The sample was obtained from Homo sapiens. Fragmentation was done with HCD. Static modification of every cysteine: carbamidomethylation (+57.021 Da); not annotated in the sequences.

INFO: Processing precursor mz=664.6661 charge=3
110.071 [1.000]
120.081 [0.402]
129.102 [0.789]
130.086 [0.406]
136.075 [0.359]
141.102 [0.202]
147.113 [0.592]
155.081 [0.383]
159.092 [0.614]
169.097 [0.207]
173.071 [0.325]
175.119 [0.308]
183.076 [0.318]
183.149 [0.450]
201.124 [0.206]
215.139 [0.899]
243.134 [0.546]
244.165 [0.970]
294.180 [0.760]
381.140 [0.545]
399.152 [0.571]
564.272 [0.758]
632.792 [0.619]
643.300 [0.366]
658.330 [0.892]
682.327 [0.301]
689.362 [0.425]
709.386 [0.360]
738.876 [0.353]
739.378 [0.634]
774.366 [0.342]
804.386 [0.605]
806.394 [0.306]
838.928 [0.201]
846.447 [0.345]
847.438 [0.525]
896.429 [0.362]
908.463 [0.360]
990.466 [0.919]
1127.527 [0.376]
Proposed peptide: QADTVIVHHWDIMSNPK as its M+1 isotope (probable, 90%)
Monoisotopic mass: 1989.9731 Da
Share of listed intensity explained: 68%
Neutral mass: 1990.976 Da (M+1 peak)
Fragment ions:
- 110.071: Imm-H
- 129.102: y1-H2O
- 130.086: y1-NH3
- 147.113: y1
- 159.092: Imm-W
- 183.076: b2-NH3
- 201.124: int. TV
- 244.165: y2
- 399.152: b4-NH3
- 564.272: y9^2
- 632.792: y10^2
- 643.300: b11-NH3^2
- 658.330: parent-H2O^3
- 682.327: y11^2
- 689.362: y6
- 709.386: b7-H2O
- 738.876: y12^2
- 739.378: y12^2 M+1
- 804.386: y7
- 838.928: y14^2
- 846.447: b8-H2O
- 847.438: b8-NH3
- 896.429: y15^2
- 990.466: y8
- 1127.527: y9